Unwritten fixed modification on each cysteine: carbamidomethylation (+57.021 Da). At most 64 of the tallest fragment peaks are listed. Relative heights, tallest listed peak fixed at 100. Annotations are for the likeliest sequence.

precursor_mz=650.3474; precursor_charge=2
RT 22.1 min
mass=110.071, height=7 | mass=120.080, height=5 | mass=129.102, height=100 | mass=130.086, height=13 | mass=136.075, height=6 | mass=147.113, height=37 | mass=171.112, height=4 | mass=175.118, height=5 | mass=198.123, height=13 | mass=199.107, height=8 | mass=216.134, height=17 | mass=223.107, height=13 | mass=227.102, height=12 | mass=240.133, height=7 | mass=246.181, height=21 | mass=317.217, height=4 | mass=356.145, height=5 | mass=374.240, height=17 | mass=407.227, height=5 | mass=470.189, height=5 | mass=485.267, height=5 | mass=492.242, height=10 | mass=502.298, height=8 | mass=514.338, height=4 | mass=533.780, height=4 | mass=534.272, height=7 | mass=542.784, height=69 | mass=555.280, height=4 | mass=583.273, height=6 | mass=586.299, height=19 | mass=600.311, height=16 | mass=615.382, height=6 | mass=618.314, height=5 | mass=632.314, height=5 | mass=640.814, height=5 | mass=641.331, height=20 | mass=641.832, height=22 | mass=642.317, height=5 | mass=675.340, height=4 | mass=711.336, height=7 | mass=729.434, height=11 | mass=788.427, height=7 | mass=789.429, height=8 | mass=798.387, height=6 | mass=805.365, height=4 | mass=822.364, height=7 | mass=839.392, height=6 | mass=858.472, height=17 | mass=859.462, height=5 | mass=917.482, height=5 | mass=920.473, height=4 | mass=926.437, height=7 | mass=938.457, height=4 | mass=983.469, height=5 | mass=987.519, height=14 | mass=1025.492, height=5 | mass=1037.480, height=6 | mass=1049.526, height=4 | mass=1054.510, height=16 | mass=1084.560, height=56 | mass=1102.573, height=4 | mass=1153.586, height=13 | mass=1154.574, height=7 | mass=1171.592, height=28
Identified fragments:
- 129.102: y1-H2O
- 130.086: y1-NH3
- 147.113: y1
- 171.112: int. AV
- 198.123: b2-H2O
- 199.107: b2-NH3
- 216.134: b2
- 227.102: int. PE
- 246.181: y2
- 317.217: y3
- 356.145: int. PEE
- 374.240: y4
- 470.189: int. PEEN
- 485.267: y5-NH3
- 492.242: b9^2+
- 502.298: y5
- 533.780: y10-H2O^2+
- 534.272: y10-NH3^2+
- 542.784: y10^2+
- 583.273: int. PEENL
- 586.299: y11^2+
- 615.382: y6
- 641.832: precursor-NH3^2+
- 858.472: y8
- 983.469: b9
- 987.519: y9
- 1037.480: b10-NH3
- 1054.510: b10
- 1084.560: y10
- 1153.586: b11
- 1154.574: y11-NH3
- 1171.592: y11
Interpretation: KSPEENLQGAVK [0.99]
Modifications: none
Chemical formula: C55H94N16O20
Error: -2.1 ppm
Explained intensity: 73%
Order not shown by the fragments: E5-N6

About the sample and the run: Experimental condition: run type: standard. Fragmented using HCD. No biological sample was used; the peptides were synthesised.